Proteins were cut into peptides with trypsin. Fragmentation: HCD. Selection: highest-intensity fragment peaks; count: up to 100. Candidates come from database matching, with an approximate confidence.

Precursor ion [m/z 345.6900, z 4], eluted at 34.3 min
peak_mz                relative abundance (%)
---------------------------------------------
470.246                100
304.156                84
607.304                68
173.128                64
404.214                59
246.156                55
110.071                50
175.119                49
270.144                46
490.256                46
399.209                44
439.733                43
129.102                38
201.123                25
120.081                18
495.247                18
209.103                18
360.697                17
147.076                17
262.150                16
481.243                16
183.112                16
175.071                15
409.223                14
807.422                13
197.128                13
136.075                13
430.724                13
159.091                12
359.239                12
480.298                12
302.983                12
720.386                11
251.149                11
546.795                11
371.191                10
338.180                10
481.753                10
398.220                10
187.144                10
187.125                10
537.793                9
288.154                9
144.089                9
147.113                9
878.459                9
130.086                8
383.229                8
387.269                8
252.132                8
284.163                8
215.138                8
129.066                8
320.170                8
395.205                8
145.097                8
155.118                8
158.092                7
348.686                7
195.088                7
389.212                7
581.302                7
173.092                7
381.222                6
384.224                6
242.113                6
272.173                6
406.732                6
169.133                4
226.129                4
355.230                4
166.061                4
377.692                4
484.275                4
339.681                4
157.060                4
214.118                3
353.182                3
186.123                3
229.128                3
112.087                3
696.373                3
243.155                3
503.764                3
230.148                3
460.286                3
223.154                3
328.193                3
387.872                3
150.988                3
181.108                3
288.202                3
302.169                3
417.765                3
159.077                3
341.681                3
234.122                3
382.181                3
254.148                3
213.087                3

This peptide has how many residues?
Residues: 13.

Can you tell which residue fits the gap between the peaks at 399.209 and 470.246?
They sit 71.037 apart, and that matches alanine (A) (residue mass 71.037).

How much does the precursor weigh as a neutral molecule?
1378.731 Da, from (m/z − 1.00728) × 4.

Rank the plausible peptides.
ISSLTASLHAHSR
Match probability: 0.99

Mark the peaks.
ion	m/z
y1	175.119
y2	262.150
y3	399.209
y4	470.246
y5	607.304
y5++	304.156
y6	720.386
y6++	360.697
y7	807.422
y7++	404.214
y8	878.459
y8++	439.733
y9++	490.256
y10++	546.795
b2	201.123
b3	288.154
y1-NH3	158.092
y3-NH3	382.181
y7-H2O++	395.205
y8-H2O++	430.724
y10-H2O++	537.793
b2-H2O	183.112
b3-H2O	270.144
b4-H2O	383.229
b5-H2O	484.275
a2	173.128
int TA-CO	145.097
int SS-CO	147.076
int SS-H2O	157.060
int AS	159.077
int TA	173.092
int SS	175.071
int HA-CO	181.108
int LT-CO	187.144
int LT-H2O	197.128
int HA	209.103
int LT	215.138
int LH-CO	223.154
int LH	251.149
int SLT	302.169
int SLH-H2O	320.170
int SLH	338.180
imm H	110.071
imm R-NH3	112.087